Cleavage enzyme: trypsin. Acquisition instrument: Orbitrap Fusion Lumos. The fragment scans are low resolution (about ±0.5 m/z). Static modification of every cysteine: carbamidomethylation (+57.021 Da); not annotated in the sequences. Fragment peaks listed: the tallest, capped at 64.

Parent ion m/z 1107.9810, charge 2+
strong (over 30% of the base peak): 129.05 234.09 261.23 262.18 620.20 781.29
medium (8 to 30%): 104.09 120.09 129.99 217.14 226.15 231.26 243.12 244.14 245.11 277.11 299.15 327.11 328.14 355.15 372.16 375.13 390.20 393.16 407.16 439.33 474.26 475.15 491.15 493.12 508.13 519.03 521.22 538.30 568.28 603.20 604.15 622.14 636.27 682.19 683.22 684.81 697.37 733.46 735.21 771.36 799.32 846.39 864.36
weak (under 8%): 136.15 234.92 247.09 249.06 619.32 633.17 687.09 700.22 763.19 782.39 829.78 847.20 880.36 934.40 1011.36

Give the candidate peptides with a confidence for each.
NFMDKYYLEFEDTEENK
Match confidence: confident, 99%

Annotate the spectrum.
imm. M 104.09 | imm. F 120.09 | y1-H2O 129.05 | imm. Y 136.15 | a2 234.09 | y2-H2O 243.12 | b2-H2O or y2-NH3 244.14 | y2 261.23 | b2 262.18 | y3-H2O 372.16 | b3-H2O 375.13 | y3 390.20 | b3 393.16 | b4-NH3 491.15 | b4 508.13 | y4 519.03 | y5-NH3 or b9^2 603.20 | b5-NH3 619.32 | y5 620.20 | b5 636.27 | y6 735.21 | a6 771.36 | b6-H2O 781.29 | b6 799.32 | y7-H2O 846.39 | y7-H2O+i 847.20 | y7 864.36 | a7 934.40 | y8 1011.36

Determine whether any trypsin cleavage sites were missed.
1 (after K5).

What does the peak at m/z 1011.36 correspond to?
m/z 1011.36: y8, the last 8 residues (FEDTEENK), charge 1+.

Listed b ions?
b2, b3, b4, b5 and b6.